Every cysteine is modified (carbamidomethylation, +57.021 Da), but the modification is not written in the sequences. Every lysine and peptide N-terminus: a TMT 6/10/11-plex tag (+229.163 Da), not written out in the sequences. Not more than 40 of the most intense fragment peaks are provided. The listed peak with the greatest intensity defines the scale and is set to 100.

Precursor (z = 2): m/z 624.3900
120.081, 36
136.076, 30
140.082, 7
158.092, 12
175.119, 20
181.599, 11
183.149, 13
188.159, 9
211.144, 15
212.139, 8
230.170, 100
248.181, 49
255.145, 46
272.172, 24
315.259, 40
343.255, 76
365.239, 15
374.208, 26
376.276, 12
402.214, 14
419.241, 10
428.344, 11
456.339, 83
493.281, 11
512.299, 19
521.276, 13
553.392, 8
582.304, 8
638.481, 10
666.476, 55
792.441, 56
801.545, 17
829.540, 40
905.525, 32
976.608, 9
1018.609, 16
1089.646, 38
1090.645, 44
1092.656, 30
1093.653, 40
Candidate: LLPLYFPR (confident, 99%)
PTMs: only the fixed ones | Molecular formula: C60[13C]4H99N12[15N]O12 | Calculated mass: 1246.7641 Da | Intensity explained: 72% | Bonds covered: 7 of 7 | Measured neutral mass: 1246.765 Da | Order not fixed by the main ion series: none
What each peak is: 175.119 y1 +R, 272.172 y2 +P, 419.241 y3 +F, 582.304 y4 +Y, 792.441 y6 +PL, 905.525 y7 +L, 343.255 b1 +L, 456.339 b2 +L, 553.392 b3 +P, 666.476 b4 +L, 829.540 b5 +Y, 976.608 b6 +F, 158.092 y1-NH3, 255.145 y2-NH3, 402.214 y3-NH3, 315.259 a1, 428.344 a2, 638.481 a4, 801.545 a5, 183.149 LP-CO internal, 211.144 LP internal, 374.208 PLY internal, 521.276 PLYF internal, 120.081 F immonium, 136.076 Y immonium, 230.170 cleaved tag

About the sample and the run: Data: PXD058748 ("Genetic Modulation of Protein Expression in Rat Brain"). In terms of species, the sample is from Rattus norvegicus. Experimental condition: material: whole brain. Proteins were proteolysed with trypsin. Instrument: Orbitrap Fusion; fragmentation: HCD.